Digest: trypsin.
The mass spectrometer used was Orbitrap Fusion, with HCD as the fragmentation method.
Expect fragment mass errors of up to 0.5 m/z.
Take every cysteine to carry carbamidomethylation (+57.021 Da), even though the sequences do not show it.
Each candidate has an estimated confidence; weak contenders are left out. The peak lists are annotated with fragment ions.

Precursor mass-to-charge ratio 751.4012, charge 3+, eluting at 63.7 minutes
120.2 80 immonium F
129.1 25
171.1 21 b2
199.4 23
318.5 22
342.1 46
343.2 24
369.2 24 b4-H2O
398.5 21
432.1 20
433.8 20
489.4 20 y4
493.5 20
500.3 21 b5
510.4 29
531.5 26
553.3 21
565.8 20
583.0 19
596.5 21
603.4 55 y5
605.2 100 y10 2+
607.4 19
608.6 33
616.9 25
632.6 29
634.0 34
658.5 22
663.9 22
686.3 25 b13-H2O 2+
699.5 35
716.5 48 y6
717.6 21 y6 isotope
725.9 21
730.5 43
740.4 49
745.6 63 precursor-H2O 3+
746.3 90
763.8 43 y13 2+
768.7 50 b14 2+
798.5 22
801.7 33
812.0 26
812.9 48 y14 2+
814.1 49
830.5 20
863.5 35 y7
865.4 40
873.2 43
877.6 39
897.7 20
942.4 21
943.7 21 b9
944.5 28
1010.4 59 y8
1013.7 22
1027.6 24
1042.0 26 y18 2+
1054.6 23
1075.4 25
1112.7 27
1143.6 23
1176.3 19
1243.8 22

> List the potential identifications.
* GLDTLKVESTPTFFINGEKR, almost certain

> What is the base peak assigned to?
m/z 605.2 is labelled y10 2+, which refers to the last 10 residues (PTFFINGEKR), charge 2+.

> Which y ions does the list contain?
y4, y5, y6, y7, y8, y10, y13, y14 and y18.

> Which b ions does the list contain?
b2, b5, b9 and b14.

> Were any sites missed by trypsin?
2, after K6 and K19.